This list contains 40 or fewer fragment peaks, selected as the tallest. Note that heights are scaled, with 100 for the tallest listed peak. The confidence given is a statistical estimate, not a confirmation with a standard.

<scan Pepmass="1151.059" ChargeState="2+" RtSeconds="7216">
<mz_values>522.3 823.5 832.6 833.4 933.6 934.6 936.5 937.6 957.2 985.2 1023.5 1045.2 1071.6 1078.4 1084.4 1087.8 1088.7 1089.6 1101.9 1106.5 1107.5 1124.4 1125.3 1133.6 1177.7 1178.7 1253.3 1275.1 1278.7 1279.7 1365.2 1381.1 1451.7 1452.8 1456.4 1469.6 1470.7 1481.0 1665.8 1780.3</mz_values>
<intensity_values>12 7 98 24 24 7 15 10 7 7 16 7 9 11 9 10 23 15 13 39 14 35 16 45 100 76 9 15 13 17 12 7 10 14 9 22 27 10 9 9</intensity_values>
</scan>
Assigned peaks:
522.3,y4
832.6,y7 +PNV
933.6,y8 +T
1177.7,y10 +PF
1278.7,y11 +T
1665.8,y15
936.5,b8
1023.5,b9 +S
1124.4,b10 +T
1469.6,b13 +PFT
1106.5,b10-H2O
1451.7,b13-H2O
1452.8,b13-NH3
833.4,y7 13C
934.6,y8 13C
937.6,b8 13C
1125.3,b10 13C
1178.7,y10 13C
Suggested sequence: [Carbamidomethyl]-YISSQADNSTPFTPNVSLFR [35%]; or something unlisted [65%]
Observed mass: 2300.103 Da

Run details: The sample is from Staphylococcus aureus subsp. aureus str. Newman. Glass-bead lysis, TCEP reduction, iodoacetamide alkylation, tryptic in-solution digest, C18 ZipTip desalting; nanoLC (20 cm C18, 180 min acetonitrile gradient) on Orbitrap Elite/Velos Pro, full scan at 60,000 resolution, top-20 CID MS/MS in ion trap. The sample: strain: Newman; material: cells; medium: chemically defined medium without methionine; treatment: methionine addition after methionine deprivation; dose: 10 mM methionine; time: 60 min after methionine addition; method: Orbitrap Elite, label-free. The digesting enzyme was trypsin. How were the ions fragmented? By CID. Low-resolution MS/MS; allow 0.5 m/z on fragment masses.